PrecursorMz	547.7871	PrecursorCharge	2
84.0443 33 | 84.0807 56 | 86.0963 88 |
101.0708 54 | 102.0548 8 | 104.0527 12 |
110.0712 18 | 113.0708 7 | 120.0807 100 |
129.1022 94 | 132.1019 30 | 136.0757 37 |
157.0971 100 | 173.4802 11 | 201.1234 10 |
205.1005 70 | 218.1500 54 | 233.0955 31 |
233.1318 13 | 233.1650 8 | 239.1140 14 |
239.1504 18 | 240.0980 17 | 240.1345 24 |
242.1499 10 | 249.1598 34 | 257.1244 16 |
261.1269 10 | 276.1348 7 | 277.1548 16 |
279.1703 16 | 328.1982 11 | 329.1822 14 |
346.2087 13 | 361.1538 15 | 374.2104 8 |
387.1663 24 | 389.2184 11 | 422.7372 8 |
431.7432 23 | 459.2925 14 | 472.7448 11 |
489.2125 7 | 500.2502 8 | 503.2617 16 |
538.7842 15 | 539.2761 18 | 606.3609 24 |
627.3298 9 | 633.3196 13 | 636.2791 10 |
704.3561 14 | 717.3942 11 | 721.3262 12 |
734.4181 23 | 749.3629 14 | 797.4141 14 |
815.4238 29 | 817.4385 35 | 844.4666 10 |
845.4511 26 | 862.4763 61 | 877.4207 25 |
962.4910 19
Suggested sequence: TMQQFLQKA, almost certain, 99%
Molecular formula: C48H79N13O14S
Error: +0.6 ppm
Cleavages seen: 7 of 8
Labelled peaks:
- 84.0443: immonium Q-NH3
- 84.0807: immonium K-NH3
- 86.0963: immonium L/I
- 101.0708: immonium Q
- 104.0527: immonium M
- 120.0807: immonium F
- 201.1234: y_2-NH3
- 205.1005: a_2
- 218.1500: y_2
- 233.0955: b_2
- 242.1499: int. LQ
- 257.1244: int. QQ
- 276.1348: int. QF
- 328.1982: y_3-H2O
- 329.1822: y_3-NH3
- 346.2087: y_3
- 361.1538: b_3
- 389.2184: int. QFL
- 431.7432: y_7 2+
- 459.2925: y_4
- 489.2125: b_4
- 503.2617: b_8 2+
- 538.7842: parent-H2O 2+
- 539.2761: parent-NH3 2+
- 606.3609: y_5
- 636.2791: b_5
- 717.3942: y_6-NH3
- 734.4181: y_6
- 749.3629: b_6
- 845.4511: y_7-NH3
- 862.4763: y_7
- 877.4207: b_7

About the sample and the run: Biological source: Homo sapiens. Experimental condition: run type: fraction series; strain: SK-N-MC expressing HLA-A*02:01; material: cells; health: Ewing sarcoma; treatment: interferon gamma; dose: 100 IU/mL; time: 24 h; extract: HLA class I peptides (bb7.2 immunoprecipitation); fraction: 9. Enzyme: none (no digestion step). The mass spectrometer used was Orbitrap Fusion, with HCD as the fragmentation method.